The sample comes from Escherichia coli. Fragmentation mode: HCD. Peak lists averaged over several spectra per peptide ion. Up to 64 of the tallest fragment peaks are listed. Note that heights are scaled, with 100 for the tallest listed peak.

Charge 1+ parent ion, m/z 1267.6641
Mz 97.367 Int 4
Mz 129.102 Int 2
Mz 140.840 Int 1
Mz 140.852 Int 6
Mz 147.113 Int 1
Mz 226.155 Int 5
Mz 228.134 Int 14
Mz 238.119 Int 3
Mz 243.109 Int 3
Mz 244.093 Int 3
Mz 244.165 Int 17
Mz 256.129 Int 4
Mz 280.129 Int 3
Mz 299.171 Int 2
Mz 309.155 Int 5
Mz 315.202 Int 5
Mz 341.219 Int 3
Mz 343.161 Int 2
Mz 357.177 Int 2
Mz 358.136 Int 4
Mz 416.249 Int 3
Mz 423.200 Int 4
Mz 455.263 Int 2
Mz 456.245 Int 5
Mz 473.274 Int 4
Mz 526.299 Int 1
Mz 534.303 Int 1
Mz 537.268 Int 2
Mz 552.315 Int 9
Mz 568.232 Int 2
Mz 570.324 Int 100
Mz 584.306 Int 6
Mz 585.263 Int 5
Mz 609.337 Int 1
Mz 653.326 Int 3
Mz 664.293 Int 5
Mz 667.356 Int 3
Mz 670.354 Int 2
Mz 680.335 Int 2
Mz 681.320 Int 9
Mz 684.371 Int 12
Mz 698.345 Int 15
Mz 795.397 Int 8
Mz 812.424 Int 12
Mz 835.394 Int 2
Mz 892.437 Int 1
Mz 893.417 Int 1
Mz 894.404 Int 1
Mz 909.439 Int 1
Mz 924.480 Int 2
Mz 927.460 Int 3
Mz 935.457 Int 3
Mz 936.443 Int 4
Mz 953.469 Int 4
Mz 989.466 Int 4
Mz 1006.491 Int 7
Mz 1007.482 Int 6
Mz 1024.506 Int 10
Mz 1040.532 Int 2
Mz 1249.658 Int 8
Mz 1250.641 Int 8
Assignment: LNIDQNPGTAPK (confident)
PTMs: none | Theoretical neutral mass: 1266.6568 Da | Backbone bonds with an ion: 10 of 11 | Taxon: Escherichia coli
Interpreted peaks:
Mz 97.367 Int 4 [unassigned]
Mz 129.102 Int 2 [y1-18]
Mz 140.840 Int 1 [unassigned]
Mz 140.852 Int 6 [unassigned]
Mz 147.113 Int 1 [y1]
Mz 226.155 Int 5 [y2-18]
Mz 228.134 Int 14 [b2]
Mz 238.119 Int 3 [int. PGT-18]
Mz 243.109 Int 3 [int. QN]
Mz 244.093 Int 3 [int. DQ]
Mz 244.165 Int 17 [y2]
Mz 256.129 Int 4 [int. PGT]
Mz 280.129 Int 3 [unassigned]
Mz 299.171 Int 2 [unassigned]
Mz 309.155 Int 5 [unassigned]
Mz 315.202 Int 5 [y3]
Mz 341.219 Int 3 [b3]
Mz 343.161 Int 2 [int. NID]
Mz 357.177 Int 2 [int. IDQ]
Mz 358.136 Int 4 [int. DQN]
Mz 416.249 Int 3 [y4]
Mz 423.200 Int 4 [unassigned]
Mz 455.263 Int 2 [unassigned]
Mz 456.245 Int 5 [b4]
Mz 473.274 Int 4 [y5]
Mz 526.299 Int 1 [unassigned]
Mz 534.303 Int 1 [unassigned]
Mz 537.268 Int 2 [unassigned]
Mz 552.315 Int 9 [y6-18]
Mz 568.232 Int 2 [unassigned]
Mz 570.324 Int 100 [y6]
Mz 584.306 Int 6 [b5]
Mz 585.263 Int 5 [unassigned]
Mz 609.337 Int 1 [unassigned]
Mz 653.326 Int 3 [unassigned]
Mz 664.293 Int 5 [unassigned]
Mz 667.356 Int 3 [unassigned]
Mz 670.354 Int 2 [a6]
Mz 680.335 Int 2 [b6-18]
Mz 681.320 Int 9 [b6-17]
Mz 684.371 Int 12 [y7]
Mz 698.345 Int 15 [b6]
Mz 795.397 Int 8 [b7]
Mz 812.424 Int 12 [y8]
Mz 835.394 Int 2 [b8-17]
Mz 892.437 Int 1 [unassigned]
Mz 893.417 Int 1 [unassigned]
Mz 894.404 Int 1 [unassigned]
Mz 909.439 Int 1 [y9-18]
Mz 924.480 Int 2 [unassigned]
Mz 927.460 Int 3 [y9]
Mz 935.457 Int 3 [b9-18]
Mz 936.443 Int 4 [b9-17]
Mz 953.469 Int 4 [b9]
Mz 989.466 Int 4 [unassigned]
Mz 1006.491 Int 7 [b10-18]
Mz 1007.482 Int 6 [b10-17]
Mz 1024.506 Int 10 [b10]
Mz 1040.532 Int 2 [y10]
Mz 1249.658 Int 8 [p-18]
Mz 1250.641 Int 8 [p-17]